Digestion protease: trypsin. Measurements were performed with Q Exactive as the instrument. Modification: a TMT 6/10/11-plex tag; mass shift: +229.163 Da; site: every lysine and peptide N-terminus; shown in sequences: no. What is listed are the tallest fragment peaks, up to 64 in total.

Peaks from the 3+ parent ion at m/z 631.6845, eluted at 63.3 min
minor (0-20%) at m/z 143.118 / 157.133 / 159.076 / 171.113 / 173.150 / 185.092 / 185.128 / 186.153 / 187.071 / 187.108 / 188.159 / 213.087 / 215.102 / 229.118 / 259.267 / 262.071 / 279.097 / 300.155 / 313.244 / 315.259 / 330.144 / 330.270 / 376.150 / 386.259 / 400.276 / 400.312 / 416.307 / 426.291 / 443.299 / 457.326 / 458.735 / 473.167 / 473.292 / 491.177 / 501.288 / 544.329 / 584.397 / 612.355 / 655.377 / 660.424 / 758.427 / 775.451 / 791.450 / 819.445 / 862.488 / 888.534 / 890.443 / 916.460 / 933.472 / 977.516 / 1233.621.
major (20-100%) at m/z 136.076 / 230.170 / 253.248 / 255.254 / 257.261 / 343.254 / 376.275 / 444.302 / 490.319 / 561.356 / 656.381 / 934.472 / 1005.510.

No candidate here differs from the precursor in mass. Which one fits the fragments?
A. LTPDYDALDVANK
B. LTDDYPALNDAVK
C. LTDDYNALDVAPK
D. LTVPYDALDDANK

It's A: LTPDYDALDVANK. In terms of matched b and y ions, the counts are 13 for A, 7 for B, 3 for C and 5 for D.

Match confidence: 0.99
Assignments:
* 136.076 = immonium Y
* 143.118 = int. VA-CO
* 157.133 = int. AL-CO
* 159.076 = int. DA-CO
* 171.113 = int. VA
* 185.092 = int. PD-CO
* 185.128 = int. AL
* 187.071 = int. DA
* 187.108 = int. DV-CO
* 213.087 = int. PD
* 215.102 = int. DV
* 229.118 = int. LD
* 230.170 = whole tag
* 279.097 = int. DY
* 300.155 = int. DAL
* 315.259 = a1
* 343.254 = b1
* 376.150 = int. PDY
* 376.275 = y1
* 416.307 = a2
* 426.291 = b2-H2O
* 444.302 = b2
* 473.292 = y2-NH3
* 490.319 = y2
* 491.177 = int. PDYD
* 544.329 = y3-NH3
* 561.356 = y3
* 656.381 = b4
* 660.424 = y4
* 758.427 = y5-NH3
* 775.451 = y5
* 791.450 = a5
* 819.445 = b5
* 888.534 = y6
* 916.460 = b6-H2O
* 934.472 = b6
* 977.516 = a7
* 1005.510 = b7
* 1233.621 = b9